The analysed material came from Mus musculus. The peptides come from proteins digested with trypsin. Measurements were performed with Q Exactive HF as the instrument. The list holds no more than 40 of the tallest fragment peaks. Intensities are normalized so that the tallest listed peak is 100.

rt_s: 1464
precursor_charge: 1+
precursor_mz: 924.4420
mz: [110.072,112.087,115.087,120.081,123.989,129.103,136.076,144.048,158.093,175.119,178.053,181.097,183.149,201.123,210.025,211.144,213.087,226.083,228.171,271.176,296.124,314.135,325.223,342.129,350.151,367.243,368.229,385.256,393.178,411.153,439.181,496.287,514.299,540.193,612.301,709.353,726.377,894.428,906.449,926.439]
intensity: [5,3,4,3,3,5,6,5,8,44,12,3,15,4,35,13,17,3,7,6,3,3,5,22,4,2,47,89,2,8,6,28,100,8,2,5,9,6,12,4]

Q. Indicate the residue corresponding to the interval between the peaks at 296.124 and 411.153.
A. Peak-to-peak difference 115.029; matches aspartate (D), residue mass 115.027.

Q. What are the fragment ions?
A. 175.119 -> y1; 385.256 -> y3; 514.299 -> y4; 726.377 -> y6; 296.124 -> b3; 411.153 -> b4; 540.193 -> b5; 367.243 -> y3-18; 496.287 -> y4-18; 612.301 -> y5-17; 709.353 -> y6-17; 183.149 -> int PL-28; 211.144 -> int PL; 213.087 -> int PD; 342.129 -> int PDE; 439.181 -> int PDEP; 112.087 -> imm R-17

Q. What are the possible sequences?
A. {"(pyro)-QSPDEPLR": 0.99}

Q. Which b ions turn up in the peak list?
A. b3, b4 and b5.

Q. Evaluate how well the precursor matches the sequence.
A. Computed m/z 924.4421, giving -0.1 ppm error.